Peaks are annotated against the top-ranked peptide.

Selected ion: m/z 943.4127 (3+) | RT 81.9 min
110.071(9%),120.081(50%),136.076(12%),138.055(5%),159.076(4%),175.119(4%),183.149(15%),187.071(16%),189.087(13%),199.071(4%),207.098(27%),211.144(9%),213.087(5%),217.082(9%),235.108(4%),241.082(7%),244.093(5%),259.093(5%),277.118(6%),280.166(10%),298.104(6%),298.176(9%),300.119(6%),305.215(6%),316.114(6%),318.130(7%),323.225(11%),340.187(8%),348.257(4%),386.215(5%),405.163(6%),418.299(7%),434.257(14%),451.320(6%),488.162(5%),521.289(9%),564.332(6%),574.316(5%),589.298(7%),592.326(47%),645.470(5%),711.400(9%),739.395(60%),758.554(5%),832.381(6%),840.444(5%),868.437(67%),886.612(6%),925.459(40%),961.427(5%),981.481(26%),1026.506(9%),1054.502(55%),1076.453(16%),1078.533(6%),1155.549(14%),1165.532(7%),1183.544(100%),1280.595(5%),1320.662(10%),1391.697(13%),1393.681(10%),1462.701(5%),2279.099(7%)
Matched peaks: y2 +TS 207.098, b1 +[TMTpro]-E 434.257, b2 +S 521.289, b3 +A 592.326, b4 +F 739.395, b5 +E 868.437, b6 +G 925.459, b7 +E 1054.502, b8 +E 1183.544, b9 +P 1280.595, b10 +L 1393.681, y2-H2O 189.087, y3-H2O 318.130, y4-H2O 405.163, b3-H2O 574.316, b8-H2O 1165.532, b11-H2O 1462.701, a3 564.332, a4 711.400, a5 840.444, a7 1026.506, a8 1155.549, int. SA 159.076, int. PL-CO 183.149, int. EG 187.071, int. SE-H2O 199.071, int. PL 211.144, int. SE 217.082, int. FS 235.108, int. EE-H2O 241.082, int. NE 244.093, int. EE 259.093, int. FE 277.118, int. PLS-H2O 280.166, int. EGE-H2O 298.104, int. PLS 298.176, int. EGE 316.114, int. EPL 340.187, int. NEED 488.162, int. PLSYQ 589.298, immonium F 120.081, immonium Y 136.076, intact tag 305.215
Interpretation: [TMTpro]-ESAFEGEEPLSYQNEEDFSETS
Posterior probability: 99%
Other contenders: none
Mods: a TMTpro tag on the N-terminus
Elemental formula: C115[13C]7H175N25[15N]2O50
Calculated monoisotopic mass: 2827.2157 Da
Precursor mass error: +0.2 ppm
Explained intensity: 81%
Source protein: Vesicular glutamate transporter 3 (Slc17a8, Q7TSF2)
Species: Rattus norvegicus
Measured neutral mass: 2827.216 Da

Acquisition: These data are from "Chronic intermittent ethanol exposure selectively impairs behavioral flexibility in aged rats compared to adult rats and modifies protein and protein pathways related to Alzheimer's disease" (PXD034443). organism=Rattus norvegicus. The proteins underwent trypsin digestion. Instrument: Q Exactive HF.